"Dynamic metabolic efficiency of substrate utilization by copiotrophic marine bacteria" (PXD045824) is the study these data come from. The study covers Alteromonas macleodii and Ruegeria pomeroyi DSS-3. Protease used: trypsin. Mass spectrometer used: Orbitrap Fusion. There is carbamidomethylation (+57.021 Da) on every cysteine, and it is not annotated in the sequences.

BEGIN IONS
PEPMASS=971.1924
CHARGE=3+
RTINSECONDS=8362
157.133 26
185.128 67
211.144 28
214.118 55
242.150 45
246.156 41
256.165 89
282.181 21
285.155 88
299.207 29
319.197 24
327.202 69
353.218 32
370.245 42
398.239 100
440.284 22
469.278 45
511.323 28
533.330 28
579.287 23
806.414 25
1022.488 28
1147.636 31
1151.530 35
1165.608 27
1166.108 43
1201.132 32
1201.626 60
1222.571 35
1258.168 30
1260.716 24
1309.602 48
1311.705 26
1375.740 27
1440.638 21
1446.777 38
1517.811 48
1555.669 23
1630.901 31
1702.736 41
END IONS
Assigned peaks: 157.133: a2, 185.128: b2, 214.118: internal AAA, 256.165: b3, 285.155: internal AAAA, 299.207: a4, 319.197: y3, 327.202: b4, 370.245: a5, 398.239: b5, 511.323: b6, 533.330: y5, 1147.636: y12, 1165.608: y24^2+, 1166.108: y24^2+ isotope, 1201.132: y25^2+, 1201.626: y25^2+ isotope, 1260.716: y13, 1375.740: y14, 1446.777: y15, 1517.811: y16, 1630.901: y17
Best match: IAAAALAADDVDALLAADLGGKSVADTLTAK - good, 90%
Modifications: none
Chemical formula: C126H215N33O45
Error: +0.1 ppm
Explained intensity: 64%
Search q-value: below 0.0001
Protein match: Elongation factor Ts (tsf, Q5LRZ5)
Observed mass: 2910.555 Da
Residues the ladder does not order: I1-A2, A8-L14, G20-D26, T27-L28, T29-K31